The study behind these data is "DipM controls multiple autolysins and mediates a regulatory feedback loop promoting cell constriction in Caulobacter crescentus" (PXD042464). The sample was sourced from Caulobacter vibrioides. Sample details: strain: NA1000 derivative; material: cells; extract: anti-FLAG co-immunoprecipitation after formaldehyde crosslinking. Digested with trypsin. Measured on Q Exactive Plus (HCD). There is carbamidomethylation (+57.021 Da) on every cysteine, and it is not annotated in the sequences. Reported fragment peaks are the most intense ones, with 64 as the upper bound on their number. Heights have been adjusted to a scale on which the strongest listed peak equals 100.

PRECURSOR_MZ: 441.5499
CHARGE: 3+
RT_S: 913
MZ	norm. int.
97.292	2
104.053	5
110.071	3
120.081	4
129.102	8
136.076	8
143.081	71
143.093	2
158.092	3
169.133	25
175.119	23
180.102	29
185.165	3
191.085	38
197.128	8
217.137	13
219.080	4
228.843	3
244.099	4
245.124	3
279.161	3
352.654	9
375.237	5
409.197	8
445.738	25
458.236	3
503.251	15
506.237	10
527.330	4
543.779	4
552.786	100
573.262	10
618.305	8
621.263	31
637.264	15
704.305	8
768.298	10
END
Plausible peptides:
- SMVDRETEISR	high, 99%
PTMs: none
Calculated mass: 1321.6296 Da
Species: Caulobacter vibrioides
Fragment matches:
104.053 → immonium M
158.092 → y(1)-NH3
175.119 → y(1)
191.085 → a(2)
219.080 → b(2)
245.124 → y(2)-NH3
375.237 → y(3)
445.738 → y(7)++
503.251 → y(8)++
543.779 → y(9)-H2O++
552.786 → y(9)++
618.305 → y(10)++